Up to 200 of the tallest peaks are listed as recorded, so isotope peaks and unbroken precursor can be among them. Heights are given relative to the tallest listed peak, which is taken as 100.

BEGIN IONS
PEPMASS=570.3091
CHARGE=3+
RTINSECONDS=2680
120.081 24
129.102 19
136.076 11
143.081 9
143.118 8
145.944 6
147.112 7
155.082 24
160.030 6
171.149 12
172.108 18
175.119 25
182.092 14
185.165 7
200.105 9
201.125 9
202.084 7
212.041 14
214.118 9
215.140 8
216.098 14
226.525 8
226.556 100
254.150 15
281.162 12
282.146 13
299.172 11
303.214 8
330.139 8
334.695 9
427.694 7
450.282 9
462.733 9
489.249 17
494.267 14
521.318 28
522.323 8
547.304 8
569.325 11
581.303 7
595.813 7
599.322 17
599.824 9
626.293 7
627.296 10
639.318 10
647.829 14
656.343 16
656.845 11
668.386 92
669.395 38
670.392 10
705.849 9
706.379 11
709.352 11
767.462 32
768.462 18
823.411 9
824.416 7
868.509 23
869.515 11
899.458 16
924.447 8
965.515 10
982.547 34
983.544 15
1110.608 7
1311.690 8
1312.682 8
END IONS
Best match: QAVVNSQNTVFAFKR (99%)
Elemental formula: C76H121N23O22; Error: -0.1 ppm; Share of listed intensity explained: 62%; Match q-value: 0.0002; Source protein: Iron-sulfur cluster biogenesis chaperone, mitochondrial (FOMPIDRAFT_1044710, S8G810); Location: 90-104; Measured neutral mass: 1707.905 Da; Residues whose order the peaks leave open: Q1-A2, N5-S6
Fragment matches: 175.119 y1, 303.214 y2, 450.282 y3, 521.318 y4, 668.386 y5, 334.695 y5^2+, 767.462 y6, 868.509 y7, 982.547 y8, 1110.608 y9, 1311.690 y11, 656.343 y11^2+, 200.105 b2, 299.172 b3, 599.322 b6, 965.515 y8-NH3, 647.829 y11-NH3^2+, 182.092 b2-H2O, 281.162 b3-H2O, 282.146 b3-NH3, 494.267 b5-H2O, 581.303 b6-H2O, 709.352 b7-H2O, 823.411 b8-H2O, 924.447 b9-H2O, 172.108 a2, 201.125 TV internal, 202.084 NS internal, 214.118 VN internal, 216.098 SQ internal, 330.139 NSQ internal, 120.081 imm. F, 522.323 y4 isotope, 656.845 y11^2+ isotope, 669.395 y5 isotope, 670.392 y5 2nd isotope, 768.462 y6 isotope, 824.416 b8-H2O isotope, 869.515 y7 isotope, 983.544 y8 isotope

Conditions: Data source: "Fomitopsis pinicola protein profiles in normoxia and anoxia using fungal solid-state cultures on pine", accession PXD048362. This sample is of Fomitopsis pinicola origin. Enzyme: trypsin. What were the spectra measured on? Orbitrap Exploris 480.